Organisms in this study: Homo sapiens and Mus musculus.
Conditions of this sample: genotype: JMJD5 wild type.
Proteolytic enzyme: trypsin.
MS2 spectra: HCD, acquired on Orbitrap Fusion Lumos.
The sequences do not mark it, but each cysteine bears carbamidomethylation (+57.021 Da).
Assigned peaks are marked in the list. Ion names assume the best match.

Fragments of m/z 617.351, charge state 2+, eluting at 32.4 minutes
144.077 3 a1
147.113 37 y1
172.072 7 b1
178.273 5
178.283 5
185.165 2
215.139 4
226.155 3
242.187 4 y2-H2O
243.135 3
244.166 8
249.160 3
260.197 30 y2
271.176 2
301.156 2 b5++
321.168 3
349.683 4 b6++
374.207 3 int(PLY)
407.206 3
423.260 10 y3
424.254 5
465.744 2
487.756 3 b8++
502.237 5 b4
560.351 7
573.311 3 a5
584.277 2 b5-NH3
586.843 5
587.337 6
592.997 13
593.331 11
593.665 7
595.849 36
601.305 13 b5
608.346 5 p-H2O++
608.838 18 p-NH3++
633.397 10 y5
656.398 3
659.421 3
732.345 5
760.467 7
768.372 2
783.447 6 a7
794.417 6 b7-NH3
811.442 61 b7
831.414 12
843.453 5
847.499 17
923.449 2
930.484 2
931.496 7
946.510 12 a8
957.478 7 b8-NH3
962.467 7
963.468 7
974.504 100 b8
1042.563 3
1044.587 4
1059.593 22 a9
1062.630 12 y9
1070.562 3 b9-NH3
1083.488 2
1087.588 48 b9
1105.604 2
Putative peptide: [Carbamyl]-QSSRVPLYIK
Estimated confidence: probable
Elemental formula: C55H92N16O16
Theoretical neutral mass: 1232.6877 Da
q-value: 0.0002
Observed mass: 1232.687 Da